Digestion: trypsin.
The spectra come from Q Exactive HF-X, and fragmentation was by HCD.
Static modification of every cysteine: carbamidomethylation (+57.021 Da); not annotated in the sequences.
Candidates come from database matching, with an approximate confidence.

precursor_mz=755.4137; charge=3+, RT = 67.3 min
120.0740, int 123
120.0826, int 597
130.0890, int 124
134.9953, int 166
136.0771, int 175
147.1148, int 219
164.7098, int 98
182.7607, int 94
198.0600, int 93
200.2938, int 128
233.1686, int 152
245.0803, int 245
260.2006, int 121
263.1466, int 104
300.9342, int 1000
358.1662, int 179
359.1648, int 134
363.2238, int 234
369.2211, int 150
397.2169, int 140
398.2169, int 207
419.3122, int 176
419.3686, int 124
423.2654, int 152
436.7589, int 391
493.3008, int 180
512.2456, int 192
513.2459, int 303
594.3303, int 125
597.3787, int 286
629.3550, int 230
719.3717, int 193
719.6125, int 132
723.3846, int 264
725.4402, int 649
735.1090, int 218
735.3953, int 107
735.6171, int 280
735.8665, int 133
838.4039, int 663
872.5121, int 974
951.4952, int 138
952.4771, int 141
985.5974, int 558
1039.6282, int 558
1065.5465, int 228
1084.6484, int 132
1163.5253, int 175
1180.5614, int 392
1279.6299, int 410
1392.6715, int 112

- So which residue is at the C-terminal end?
  The residue is lysine (K).

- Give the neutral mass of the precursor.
  In daltons, 2263.219, from (m/z − 1.00728) × 3.

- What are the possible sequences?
    LRDIVQFLVDNLDENGYLK, confident

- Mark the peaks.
  120.0826 imm. F; 130.0890 y1-NH3; 136.0771 imm. Y; 147.1148 y1; 245.0803 int DE; 260.2006 y2; 358.1662 int LDE; 363.2238 b6++; 423.2654 y3; 436.7589 b7++; 493.3008 b8++; 594.3303 y5; 597.3787 b5; 725.4402 b6; 838.4039 y7; 872.5121 b7; 951.4952 y8; 985.5974 b8; 1163.5253 y10-NH3; 1180.5614 y10; 1279.6299 y11

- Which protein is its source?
  RNA polymerase sigma-54 factor (rpoN, A0A1D2LU76, Brochothrix thermosphacta), residues 109 to 127.